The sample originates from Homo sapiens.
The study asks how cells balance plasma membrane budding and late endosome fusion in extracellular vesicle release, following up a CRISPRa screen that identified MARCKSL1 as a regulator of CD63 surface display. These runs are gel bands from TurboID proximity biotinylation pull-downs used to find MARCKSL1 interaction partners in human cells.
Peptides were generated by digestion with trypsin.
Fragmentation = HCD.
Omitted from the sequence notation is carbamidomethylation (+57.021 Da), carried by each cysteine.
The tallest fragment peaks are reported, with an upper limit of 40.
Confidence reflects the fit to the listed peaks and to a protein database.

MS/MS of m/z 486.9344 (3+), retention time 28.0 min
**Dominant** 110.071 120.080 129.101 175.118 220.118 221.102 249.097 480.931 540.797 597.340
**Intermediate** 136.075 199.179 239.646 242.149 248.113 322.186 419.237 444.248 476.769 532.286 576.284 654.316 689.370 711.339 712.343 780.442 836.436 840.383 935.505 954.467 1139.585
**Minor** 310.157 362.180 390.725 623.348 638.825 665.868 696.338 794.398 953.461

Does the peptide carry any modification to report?
No, nothing to report.

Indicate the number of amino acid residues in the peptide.
Its length is 11 residues.

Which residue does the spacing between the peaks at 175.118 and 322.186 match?
Taking the difference yields 147.068, in agreement with phenylalanine (F), residue mass 147.068.

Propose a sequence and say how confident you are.
QHIQVFIDRFR
Confidence: confident

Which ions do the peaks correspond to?
597.340 -> y9²⁺, 249.097 -> b2-NH3, 480.931 -> p-H2O³⁺, 540.797 -> y8²⁺, 110.071 -> Imm-H, 120.080 -> Imm-F, 175.118 -> y1, 239.646 -> y3²⁺, 532.286 -> y8-NH3²⁺, 248.113 -> b2-H2O, 476.769 -> y7²⁺, 444.248 -> y10³⁺, 242.149 -> internal IQ, 576.284 -> y4-NH3, 836.436 -> y6-NH3, 689.370 -> y5-NH3, 322.186 -> y2, 935.505 -> y7-NH3, 362.180 -> b3-NH3, 665.868 -> y10²⁺